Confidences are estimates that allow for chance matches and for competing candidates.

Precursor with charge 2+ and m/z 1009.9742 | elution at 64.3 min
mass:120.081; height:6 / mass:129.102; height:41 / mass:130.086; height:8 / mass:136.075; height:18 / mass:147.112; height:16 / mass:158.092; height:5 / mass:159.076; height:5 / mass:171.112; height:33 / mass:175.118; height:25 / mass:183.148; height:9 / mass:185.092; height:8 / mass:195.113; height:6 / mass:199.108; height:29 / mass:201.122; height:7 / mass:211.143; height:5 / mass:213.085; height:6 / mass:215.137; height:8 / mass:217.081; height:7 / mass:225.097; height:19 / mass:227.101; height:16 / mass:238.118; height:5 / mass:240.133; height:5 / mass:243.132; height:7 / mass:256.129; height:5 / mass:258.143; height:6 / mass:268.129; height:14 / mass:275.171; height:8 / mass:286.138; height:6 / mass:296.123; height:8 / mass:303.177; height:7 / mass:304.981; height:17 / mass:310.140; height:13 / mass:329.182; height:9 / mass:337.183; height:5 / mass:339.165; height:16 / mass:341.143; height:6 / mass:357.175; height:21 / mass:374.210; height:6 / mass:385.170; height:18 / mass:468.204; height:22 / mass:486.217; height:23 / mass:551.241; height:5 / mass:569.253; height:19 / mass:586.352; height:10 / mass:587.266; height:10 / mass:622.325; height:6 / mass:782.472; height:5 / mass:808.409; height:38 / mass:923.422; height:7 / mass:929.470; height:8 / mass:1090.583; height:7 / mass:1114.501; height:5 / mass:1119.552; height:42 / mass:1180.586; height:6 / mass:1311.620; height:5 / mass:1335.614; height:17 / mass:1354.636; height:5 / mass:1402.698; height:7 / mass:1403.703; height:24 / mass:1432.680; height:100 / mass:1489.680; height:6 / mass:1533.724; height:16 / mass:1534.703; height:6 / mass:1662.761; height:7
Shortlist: {"TPSAETPSEPVDWTFAQR": "99%"}
Modifications: none
Molecular formula: C89H131N23O31
Cleavages seen: 13 of 17
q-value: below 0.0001
Protein: Kinesin-like protein KIF1B (Kif1b, Q60575)
Position in protein: 647-664
Protein's organism: Mus musculus
Order not shown by the fragments: T1-P2, S8-E9, P10-V11, T14-F15
Fragment ions: immonium F = 120.08, y1-NH3 = 158.09, int SA = 159.08, a2 = 171.11, y1 = 175.12, int PS = 185.09, b2 = 199.11, int SE = 217.08, int EP = 227.10, int PSA-H2O = 238.12, int PSA = 256.13, a3 = 258.14, b3-H2O = 268.13, b3 = 286.14, y2 = 303.18, a4 = 329.18, b4-H2O = 339.17, b4 = 357.18, y3 = 374.21, int PSAE = 385.17, b5-H2O = 468.20, b5 = 486.22, b6-H2O = 569.25, b6 = 587.27, y5 = 622.33, y6 = 808.41, y7 = 923.42, y9 = 1119.55, y11 = 1335.61, y12 = 1432.68, y13 = 1533.72, y14 = 1662.76

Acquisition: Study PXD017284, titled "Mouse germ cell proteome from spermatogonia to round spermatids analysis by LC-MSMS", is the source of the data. The origin of the sample is Mus musculus. Sample details: material: male germ cells; fraction: fraction 1. Proteolytic enzyme: trypsin. Spectra were acquired by HCD fragmentation; the instrument was Q Exactive HF.